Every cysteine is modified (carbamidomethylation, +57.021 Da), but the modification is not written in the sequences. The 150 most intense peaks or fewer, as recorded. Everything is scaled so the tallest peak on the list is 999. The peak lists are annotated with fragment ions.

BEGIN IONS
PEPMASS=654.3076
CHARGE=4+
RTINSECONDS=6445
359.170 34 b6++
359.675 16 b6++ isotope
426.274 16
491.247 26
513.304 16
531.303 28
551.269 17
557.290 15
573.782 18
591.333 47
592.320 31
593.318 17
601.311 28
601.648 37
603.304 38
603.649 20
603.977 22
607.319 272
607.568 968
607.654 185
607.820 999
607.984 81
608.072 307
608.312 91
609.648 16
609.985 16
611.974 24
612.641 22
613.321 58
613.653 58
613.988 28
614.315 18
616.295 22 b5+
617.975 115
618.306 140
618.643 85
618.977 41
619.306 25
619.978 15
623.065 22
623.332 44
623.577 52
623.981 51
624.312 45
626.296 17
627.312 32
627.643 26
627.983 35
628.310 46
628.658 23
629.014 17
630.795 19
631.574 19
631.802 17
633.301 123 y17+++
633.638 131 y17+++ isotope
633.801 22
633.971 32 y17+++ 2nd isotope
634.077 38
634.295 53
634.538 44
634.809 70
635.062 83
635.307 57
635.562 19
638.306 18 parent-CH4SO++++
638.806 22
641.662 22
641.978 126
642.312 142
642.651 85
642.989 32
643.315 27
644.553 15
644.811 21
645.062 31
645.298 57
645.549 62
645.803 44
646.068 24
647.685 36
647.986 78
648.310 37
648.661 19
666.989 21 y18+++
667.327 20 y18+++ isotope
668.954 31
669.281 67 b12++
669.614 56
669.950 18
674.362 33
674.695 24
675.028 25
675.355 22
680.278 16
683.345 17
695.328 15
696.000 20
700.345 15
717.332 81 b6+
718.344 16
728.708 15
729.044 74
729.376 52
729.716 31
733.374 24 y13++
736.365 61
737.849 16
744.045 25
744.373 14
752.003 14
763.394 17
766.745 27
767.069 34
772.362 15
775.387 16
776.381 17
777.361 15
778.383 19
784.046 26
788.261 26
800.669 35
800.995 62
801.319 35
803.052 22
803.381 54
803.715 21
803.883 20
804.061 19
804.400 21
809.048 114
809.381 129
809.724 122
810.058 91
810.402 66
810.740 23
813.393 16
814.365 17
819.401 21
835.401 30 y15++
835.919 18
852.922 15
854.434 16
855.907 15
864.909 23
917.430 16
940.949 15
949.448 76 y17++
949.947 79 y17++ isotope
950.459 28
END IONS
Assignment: ARDCLTPMGM[Oxidation]TSENVAERFGISR (50%); or ARDCLTPM[Oxidation]GMTSENVAERFGISR (10%)
These differ only in where the modification sits.
Neutral mass: 2613.201 Da

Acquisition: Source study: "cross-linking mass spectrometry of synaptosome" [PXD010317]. The sample is from Mus musculus. Sample conditions: run type: fraction series; strain: C57BL/6; material: hippocampus; extract: synaptosome fraction; treatment: DSSO cross-linking; fraction: SCX fraction 19. Protein cleavage by trypsin. Setup: LTQ Orbitrap Elite, CID.